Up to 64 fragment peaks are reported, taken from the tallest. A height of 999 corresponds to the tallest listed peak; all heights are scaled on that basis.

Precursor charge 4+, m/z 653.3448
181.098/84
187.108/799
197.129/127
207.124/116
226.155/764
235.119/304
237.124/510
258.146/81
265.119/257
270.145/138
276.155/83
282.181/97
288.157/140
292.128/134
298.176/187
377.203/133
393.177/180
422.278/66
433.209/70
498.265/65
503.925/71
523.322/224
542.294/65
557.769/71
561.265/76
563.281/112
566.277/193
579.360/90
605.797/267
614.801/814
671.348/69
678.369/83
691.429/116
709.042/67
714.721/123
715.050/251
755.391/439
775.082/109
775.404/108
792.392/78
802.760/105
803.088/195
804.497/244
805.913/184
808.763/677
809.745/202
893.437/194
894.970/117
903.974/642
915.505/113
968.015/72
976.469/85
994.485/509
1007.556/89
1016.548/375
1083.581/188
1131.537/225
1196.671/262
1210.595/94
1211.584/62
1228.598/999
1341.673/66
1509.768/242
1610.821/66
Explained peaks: y2 +EK 276.16; y3 +T 377.20; y4 +W 563.28; y6 +TQ 792.39; y7 +T 893.44; y8 +T 994.49; y9 +H 1131.54; y9++ 566.28; y10 +P 1228.60; y10++ 614.80; y11 +L 1341.67; y11++ 671.35; y13 +PA 1509.77; y13++ 755.39; y13+++ 503.93; y14 +T 1610.82; y14++ 805.91; y16++ +PV 903.97; y17++ +K 968.02; y18++ +P 1016.55; y20+++ +YQ 775.08; y21+++ +T 808.76; b2 +SV 187.11; b3 +T 288.16; y2-H2O 258.15; y8-H2O 976.47; y9-NH3++ 557.77; y10-H2O 1210.60; y10-NH3 1211.58; y10-H2O++ 605.80; y16-H2O++ 894.97; b3-H2O 270.15; b4-H2O 433.21; b5-H2O 561.27; b10-H2O 1083.58; b10-H2O++ 542.29; int. PV 197.13; int. PH-CO 207.12; int. PK 226.16; int. PH 235.12; int. TY-CO 237.12; int. TY 265.12; int. PAL 282.18; int. YQ 292.13; int. PVT 298.18; int. TYQ 393.18; int. PKPV 422.28; int. PKPVT 523.32
Hits:
- SVTYQPKPVTPALPHTTTQWTEK (prob. 0.99)
Mods: none | Formula: C119H184N30O36 | Monoisotopic mass: 2609.3490 Da | Precursor mass error: +0.4 ppm | Share of listed intensity explained: 84% | Cleavages seen: 16 of 22 | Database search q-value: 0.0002 | Protein match: Vitellogenin (RvY_01073-1, A0A1D1UL42) | Protein positions: 1093-1115 | Species: Ramazzottius varieornatus | Residues the ladder does not order: S1-V2, Y4-Q5, P8-V9, P11-A12, T18-Q19, E22-K23

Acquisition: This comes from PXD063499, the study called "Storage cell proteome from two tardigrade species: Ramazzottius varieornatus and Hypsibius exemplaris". Organisms in this study: Ramazzottius varieornatus and Hypsibius exemplaris. Sample details: material: storage cells; treatment: starved 48 h. Cleavage enzyme: trypsin. Acquired on Orbitrap Exploris 480 with HCD.